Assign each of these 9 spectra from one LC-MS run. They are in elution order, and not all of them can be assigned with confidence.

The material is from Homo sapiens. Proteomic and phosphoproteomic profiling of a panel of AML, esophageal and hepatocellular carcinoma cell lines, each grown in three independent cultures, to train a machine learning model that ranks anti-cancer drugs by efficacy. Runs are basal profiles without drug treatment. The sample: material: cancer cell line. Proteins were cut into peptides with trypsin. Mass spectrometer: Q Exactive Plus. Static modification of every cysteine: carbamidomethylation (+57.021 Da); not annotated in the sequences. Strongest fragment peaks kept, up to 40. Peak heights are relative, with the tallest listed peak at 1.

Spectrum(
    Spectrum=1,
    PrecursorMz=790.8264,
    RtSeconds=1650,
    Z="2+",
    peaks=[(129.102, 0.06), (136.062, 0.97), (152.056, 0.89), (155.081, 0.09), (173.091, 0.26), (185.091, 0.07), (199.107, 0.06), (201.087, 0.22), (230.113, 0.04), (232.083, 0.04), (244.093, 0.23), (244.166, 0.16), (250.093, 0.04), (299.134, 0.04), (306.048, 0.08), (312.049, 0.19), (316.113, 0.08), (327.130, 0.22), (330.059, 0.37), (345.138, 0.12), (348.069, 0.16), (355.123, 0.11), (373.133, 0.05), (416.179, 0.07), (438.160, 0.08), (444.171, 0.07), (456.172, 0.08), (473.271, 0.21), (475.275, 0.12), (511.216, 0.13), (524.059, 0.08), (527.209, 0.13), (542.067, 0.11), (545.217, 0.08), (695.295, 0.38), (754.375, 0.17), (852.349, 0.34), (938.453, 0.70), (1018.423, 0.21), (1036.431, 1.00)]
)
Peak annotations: 1036.431 (y9); 938.453 (y9-H3PO4); 852.349 (y7); 173.091 (a2); 244.093 (internal NE); 201.087 (b2); 1018.423 (y9-H2O); 754.375 (y7-H3PO4); 244.166 (y2); 527.209 (b6-H2O); 345.138 (a4); 355.123 (b4-H2O); 316.113 (b3); 545.217 (b6); 444.171 (b5); 185.091 (internal PS); 416.179 (a5); 199.107 (internal TP); 129.102 (y1-H2O); 373.133 (b4); 299.134 (internal PSN); 230.113 (internal GAT)
Top hit: AEDGATPSPSNET(ph)PK - 0.90 or AEDGATPSPS(ph)NETPK - 0.10
The fragments leave the site open.
Formula: C61H98N17O30P
Calculated monoisotopic mass: 1579.6403 Da
Species: Homo sapiens

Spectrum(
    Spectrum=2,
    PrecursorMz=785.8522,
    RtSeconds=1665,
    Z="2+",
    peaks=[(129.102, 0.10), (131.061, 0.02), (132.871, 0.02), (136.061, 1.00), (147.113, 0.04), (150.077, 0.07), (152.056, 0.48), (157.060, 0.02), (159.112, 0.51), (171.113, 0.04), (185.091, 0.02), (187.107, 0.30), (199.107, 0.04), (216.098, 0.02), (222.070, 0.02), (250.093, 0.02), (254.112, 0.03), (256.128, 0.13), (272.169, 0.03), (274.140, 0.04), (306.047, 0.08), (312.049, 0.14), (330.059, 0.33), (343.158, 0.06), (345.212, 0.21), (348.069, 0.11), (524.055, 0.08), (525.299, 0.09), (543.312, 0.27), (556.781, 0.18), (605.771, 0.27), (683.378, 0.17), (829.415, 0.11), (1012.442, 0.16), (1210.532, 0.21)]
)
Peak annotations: 159.112 (a2); 187.107 (b2); 543.312 (y5); 605.771 (y11²⁺); 1210.532 (y11); 345.212 (y3); 556.781 (y11-H3PO4²⁺); 1012.442 (y9); 256.128 (b3-H2O); 129.102 (y1-H2O); 525.299 (y5-H2O); 343.158 (b4-H2O); 171.113 (internal PT-CO); 199.107 (internal PT); 147.113 (y1); 274.140 (b3); 185.091 (internal SP)
Top hit: SVSSPTSSNT(ph)PTPTK - 0.55 or SVSSPTSS(ph)NTPTPTK - 0.20 or SVSSPTS(ph)SNTPTPTK - 0.15
The fragments leave the site open.
Species: Homo sapiens

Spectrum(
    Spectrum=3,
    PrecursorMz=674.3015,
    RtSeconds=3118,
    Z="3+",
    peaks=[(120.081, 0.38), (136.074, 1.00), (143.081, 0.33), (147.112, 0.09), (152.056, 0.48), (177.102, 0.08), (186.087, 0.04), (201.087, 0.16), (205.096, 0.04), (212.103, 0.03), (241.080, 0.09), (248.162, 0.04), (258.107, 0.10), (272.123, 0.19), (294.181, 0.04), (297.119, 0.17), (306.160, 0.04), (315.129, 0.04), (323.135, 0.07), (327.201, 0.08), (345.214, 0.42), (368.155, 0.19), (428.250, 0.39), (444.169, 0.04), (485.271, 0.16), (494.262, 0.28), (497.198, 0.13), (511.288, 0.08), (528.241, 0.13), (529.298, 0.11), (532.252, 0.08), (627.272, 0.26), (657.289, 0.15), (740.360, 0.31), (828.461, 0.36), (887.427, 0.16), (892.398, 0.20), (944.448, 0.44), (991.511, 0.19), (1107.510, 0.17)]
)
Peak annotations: 136.074 (immonium Y); 944.448 (y8); 345.214 (y3); 428.250 (y4-H3PO4); 120.081 (immonium F); 143.081 (b2); 740.360 (y6); 627.272 (y5); 272.123 (b3); 1107.510 (y9); 887.427 (y7); 201.087 (internal AE); 657.289 (b8); 528.241 (b7); 529.298 (y5-H3PO4); 258.107 (internal EQ); 147.112 (y1); 327.201 (y3-H2O); 177.102 (internal GF-CO); 315.129 (internal EAGG); 205.096 (internal GF); 186.087 (internal AGG); 248.162 (y2)
Top hit: AAEAGGAEEQYGFLTT(ph)PTK - 0.95
Formula: C85H130N21O34P
Calculated monoisotopic mass: 2019.8827 Da
Species: Homo sapiens

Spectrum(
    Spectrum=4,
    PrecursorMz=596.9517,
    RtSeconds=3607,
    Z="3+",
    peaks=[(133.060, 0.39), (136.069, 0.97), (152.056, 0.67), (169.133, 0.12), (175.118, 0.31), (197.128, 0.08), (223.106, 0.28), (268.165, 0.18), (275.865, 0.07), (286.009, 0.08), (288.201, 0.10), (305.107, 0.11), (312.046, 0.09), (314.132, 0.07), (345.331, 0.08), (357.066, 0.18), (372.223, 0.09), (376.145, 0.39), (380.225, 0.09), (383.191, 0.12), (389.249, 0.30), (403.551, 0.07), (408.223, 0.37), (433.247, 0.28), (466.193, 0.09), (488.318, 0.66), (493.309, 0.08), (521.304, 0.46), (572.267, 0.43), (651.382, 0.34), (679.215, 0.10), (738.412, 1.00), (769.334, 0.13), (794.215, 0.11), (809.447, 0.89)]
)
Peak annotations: 738.412 (y6); 809.447 (y7); 488.318 (y4); 651.382 (y5); 175.118 (y1); 389.249 (y3); 769.334 (b8-H3PO4); 288.201 (y2); 372.223 (y3-NH3); 314.132 (internal PES)
Top hit: S(ph)PTPESSTIASYVTLR - 0.55 or SPT(ph)PESSTIASYVTLR - 0.15 or SPTPESS(ph)TIASYVTLR - 0.15 or SPTPES(ph)STIASYVTLR - 0.10
The fragments leave the site open.
Species: Homo sapiens

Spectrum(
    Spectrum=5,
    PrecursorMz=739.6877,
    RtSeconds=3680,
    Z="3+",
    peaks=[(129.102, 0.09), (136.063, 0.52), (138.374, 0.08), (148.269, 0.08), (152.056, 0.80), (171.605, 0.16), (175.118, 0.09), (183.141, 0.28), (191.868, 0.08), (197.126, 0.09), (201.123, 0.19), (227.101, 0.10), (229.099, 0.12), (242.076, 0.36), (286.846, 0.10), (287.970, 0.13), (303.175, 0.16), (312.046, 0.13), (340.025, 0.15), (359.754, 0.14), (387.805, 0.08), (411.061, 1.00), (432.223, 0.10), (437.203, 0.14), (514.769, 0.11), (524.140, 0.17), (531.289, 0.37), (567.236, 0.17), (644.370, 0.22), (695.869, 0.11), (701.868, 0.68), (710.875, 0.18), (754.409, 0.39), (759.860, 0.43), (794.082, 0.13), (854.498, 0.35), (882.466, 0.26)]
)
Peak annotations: 759.860 (y13²⁺); 531.289 (y4); 854.498 (y7); 644.370 (y5); 201.123 (a2); 710.875 (y13-H3PO4²⁺); 303.175 (y2); 437.203 (b4-H2O); 432.223 (y3); 175.118 (y1)
Top hit: EVEPMLPPS(ph)SSEPILVEQR - 0.30 or EVEPMLPPSSS(ph)EPILVEQR - 0.30 or EVEPMLPPSS(ph)SEPILVEQR - 0.30
The fragments leave the site open.
Species: Homo sapiens

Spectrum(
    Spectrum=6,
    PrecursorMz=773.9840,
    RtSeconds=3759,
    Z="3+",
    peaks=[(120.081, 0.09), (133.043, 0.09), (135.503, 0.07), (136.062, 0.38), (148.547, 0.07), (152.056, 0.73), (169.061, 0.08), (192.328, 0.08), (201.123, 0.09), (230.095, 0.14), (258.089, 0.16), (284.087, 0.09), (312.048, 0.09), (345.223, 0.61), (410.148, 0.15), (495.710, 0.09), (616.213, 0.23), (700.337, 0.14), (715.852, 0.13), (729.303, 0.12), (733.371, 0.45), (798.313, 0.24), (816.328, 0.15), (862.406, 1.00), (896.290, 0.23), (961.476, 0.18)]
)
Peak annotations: 862.406 (y7); 345.223 (y3); 733.371 (y6); 616.213 (b5-H3PO4); 896.290 (b7-H2O); 961.476 (y8); 258.089 (internal PC); 816.328 (b7-H3PO4); 230.095 (internal PC-CO); 729.303 (b6-H3PO4); 133.043 (immonium C(cam)); 201.123 (internal LS)
Top hit: S(ph)HES(ph)LLSPCSTVECLDLGR - 0.80 or S(ph)HESLLS(ph)PCSTVECLDLGR - 0.05
The fragments leave the site open.
Species: Homo sapiens

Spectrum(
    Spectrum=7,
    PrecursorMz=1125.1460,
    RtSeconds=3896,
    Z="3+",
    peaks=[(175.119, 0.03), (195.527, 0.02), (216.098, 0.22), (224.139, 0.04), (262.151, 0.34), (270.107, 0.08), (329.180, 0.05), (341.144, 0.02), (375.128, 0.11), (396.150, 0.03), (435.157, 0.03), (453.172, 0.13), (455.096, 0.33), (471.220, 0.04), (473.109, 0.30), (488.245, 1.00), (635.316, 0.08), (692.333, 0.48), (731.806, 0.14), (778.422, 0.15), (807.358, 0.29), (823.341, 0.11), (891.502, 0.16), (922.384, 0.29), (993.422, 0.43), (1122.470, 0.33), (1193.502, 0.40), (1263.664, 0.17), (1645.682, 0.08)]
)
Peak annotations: 488.245 (y4); 692.333 (y6); 993.422 (y9); 1193.502 (y11); 262.151 (y2); 1122.470 (y10); 807.358 (y7); 922.384 (y8); 216.098 (b2); 1263.664 (b12); 891.502 (b8); 778.422 (b7); 731.806 (y14²⁺); 823.341 (y17-H3PO4²⁺); 270.107 (internal PGD); 1645.682 (y17-H3PO4); 635.316 (y5); 329.180 (b3); 471.220 (y4-NH3); 175.119 (y1); 341.144 (internal PGDA)
Top hit: SQLQALHIGLDSS(ph)SIGS(ph)GPGDAEADDGFPESR - 0.40 or SQLQALHIGLDSSS(ph)IGS(ph)GPGDAEADDGFPESR - 0.35 or SQLQALHIGLDS(ph)SSIGS(ph)GPGDAEADDGFPESR - 0.10 or SQLQALHIGLDSS(ph)S(ph)IGSGPGDAEADDGFPESR - 0.10
The fragments leave the site open.
Species: Homo sapiens

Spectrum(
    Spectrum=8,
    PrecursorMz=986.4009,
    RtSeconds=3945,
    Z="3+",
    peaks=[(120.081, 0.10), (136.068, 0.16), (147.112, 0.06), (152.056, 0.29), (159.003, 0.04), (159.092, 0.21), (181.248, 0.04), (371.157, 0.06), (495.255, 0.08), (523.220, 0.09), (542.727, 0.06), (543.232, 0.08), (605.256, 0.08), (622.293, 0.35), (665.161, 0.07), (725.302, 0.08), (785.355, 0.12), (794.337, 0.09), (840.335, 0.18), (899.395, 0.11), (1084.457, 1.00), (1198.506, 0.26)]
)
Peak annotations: 1084.457 (y9); 1198.506 (y10); 159.092 (immonium W); 840.335 (y7); 120.081 (immonium F); 725.302 (y6); 495.255 (y4); 543.232 (y9²⁺ M+1); 542.727 (y9²⁺); 371.157 (internal PSEG); 147.112 (y1)
Top hit: TSQQNVYNPSEGS(ph)TWNPFDDDNFSK - 0.25 or TSQQNVYNPS(ph)EGSTWNPFDDDNFSK - 0.20 or TS(ph)QQNVYNPSEGSTWNPFDDDNFSK - 0.20 or T(ph)SQQNVYNPSEGSTWNPFDDDNFSK - 0.10
The fragments leave the site open.

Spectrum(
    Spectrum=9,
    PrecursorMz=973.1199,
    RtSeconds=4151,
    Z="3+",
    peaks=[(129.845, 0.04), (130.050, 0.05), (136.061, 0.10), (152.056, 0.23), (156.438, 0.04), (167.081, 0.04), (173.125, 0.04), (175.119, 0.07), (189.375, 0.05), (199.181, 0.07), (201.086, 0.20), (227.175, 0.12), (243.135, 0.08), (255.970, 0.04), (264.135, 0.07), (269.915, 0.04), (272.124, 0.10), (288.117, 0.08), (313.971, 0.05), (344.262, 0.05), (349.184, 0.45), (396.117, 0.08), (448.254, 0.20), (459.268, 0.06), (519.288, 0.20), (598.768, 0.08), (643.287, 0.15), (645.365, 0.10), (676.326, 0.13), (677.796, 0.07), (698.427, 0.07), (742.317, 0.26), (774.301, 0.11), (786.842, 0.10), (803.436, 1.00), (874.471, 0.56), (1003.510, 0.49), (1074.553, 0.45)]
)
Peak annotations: 803.436 (y8); 874.471 (y9); 1003.510 (y10); 1074.553 (y11); 349.184 (y3); 448.254 (y4); 519.288 (y5); 201.086 (internal EA); 676.326 (b7-H3PO4); 774.301 (b7); 272.124 (internal EAA); 396.117 (b3); 288.117 (internal EAS); 175.119 (y1)
Top hit: LDS(ph)PPPSPITEASEAAEAAEAGNLAVSSR - 0.75 or LDSPPPS(ph)PITEASEAAEAAEAGNLAVSSR - 0.15
The fragments leave the site open.
Species: Homo sapiens